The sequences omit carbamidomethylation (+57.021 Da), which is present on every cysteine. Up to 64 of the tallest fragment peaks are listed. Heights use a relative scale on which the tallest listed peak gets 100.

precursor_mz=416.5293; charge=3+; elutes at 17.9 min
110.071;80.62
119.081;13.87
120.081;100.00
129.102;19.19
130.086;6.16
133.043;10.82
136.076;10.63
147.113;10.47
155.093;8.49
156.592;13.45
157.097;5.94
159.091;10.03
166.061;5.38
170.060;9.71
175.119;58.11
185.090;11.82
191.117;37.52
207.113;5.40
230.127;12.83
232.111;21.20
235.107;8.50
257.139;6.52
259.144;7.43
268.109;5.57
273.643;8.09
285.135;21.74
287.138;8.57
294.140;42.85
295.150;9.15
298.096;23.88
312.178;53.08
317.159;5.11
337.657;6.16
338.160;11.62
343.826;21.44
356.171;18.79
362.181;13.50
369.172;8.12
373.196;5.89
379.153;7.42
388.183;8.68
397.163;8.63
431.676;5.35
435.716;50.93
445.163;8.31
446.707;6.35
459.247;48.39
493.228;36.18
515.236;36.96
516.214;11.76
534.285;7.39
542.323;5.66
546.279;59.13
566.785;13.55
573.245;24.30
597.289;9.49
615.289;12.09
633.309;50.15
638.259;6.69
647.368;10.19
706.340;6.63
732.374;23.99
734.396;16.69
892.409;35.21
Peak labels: H immonium 110.071, F immonium 120.081, C(cam) immonium 133.043, y2 2+ 156.592, y2 2+ isotope 157.097, y1 175.119, a2 191.117, internal SF-CO 207.113, y3 2+ 230.127, internal SF 235.107, internal FH-CO 257.139, y4 2+ 273.643, internal FH 285.135, y2-NH3 295.150, internal HC 298.096, y2 312.178, y5 2+ 317.159, b3-H2O 338.160, y8 3+ 343.826, b3 356.171, internal HCV 397.163, internal FHC 445.163, y7 2+ 446.707, y3 459.247, y8 2+ 515.236, y4 546.279, y5 633.309, y6 732.374, y7 892.409
Ranking: {"AFHCVSSFHR": "secure"}
Modified residues: only the fixed ones; Elemental formula: C55H78N18O14S; Calculated mass: 1246.5666 Da; Measured neutral mass: 1246.566 Da

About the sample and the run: Acquired on Orbitrap Fusion ETD with HCD. Source: synthetic peptides.